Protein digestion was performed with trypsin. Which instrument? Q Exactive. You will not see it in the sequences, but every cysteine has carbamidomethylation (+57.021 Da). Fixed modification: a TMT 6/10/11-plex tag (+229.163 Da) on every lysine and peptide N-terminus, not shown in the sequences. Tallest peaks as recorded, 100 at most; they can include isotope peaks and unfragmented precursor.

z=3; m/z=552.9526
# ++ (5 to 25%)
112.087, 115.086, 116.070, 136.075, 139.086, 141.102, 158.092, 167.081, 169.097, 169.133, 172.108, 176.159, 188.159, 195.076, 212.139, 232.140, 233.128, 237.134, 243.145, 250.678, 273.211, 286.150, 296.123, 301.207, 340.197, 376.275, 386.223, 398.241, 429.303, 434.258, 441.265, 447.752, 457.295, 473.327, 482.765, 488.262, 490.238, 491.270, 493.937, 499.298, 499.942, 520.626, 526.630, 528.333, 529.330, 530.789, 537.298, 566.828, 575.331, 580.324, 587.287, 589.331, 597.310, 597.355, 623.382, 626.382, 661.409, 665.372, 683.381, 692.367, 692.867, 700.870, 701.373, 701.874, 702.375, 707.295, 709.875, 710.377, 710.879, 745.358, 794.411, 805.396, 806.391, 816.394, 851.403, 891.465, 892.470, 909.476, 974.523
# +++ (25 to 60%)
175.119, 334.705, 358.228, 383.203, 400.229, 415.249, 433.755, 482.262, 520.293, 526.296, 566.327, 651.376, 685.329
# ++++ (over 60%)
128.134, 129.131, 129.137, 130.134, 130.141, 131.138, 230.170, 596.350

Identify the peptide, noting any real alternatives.
AGGPRPES[+79.9663]PVPAGR
How sure: firm
Alternative assignments: n/a

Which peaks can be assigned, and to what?
112.087 → imm. R-NH3
128.134 → tag reporter
129.131 → tag reporter
129.137 → tag reporter
130.134 → tag reporter
130.141 → tag reporter
131.138 → tag reporter
158.092 → y1-NH3+
175.119 → y1+
230.170 → cleaved tag
232.140 → y2+
273.211 → a1+
286.150 → y3-NH3+
301.207 → b1+
334.705 → b5++
358.228 → b2+
383.203 → y4-NH3+
400.229 → y4+
415.249 → b3+
447.752 → b7++
482.262 → b8-H3PO4++
482.765 → b8-H3PO4++ isotope
499.298 → y5+
520.293 → prec-H3PO4+++
520.626 → prec-H3PO4+++ isotope
530.789 → b9-H3PO4++
580.324 → b10-H3PO4++
596.350 → y6+
597.355 → y6+ isotope
651.376 → b5-NH3+
665.372 → y7-H3PO4+
794.411 → y8-H3PO4+
891.465 → y9-H3PO4+
892.470 → y9-H3PO4+ isotope

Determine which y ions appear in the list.
y1, y2, y4, y5 and y6.

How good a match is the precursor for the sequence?
From the calculated m/z, 552.9522, an error of +0.7 ppm follows.

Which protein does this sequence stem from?
Phosphatidylserine synthase 2 (PTDSS2, Q9BVG9), residues 9 to 22.

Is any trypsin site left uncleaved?
Missed sites: 0.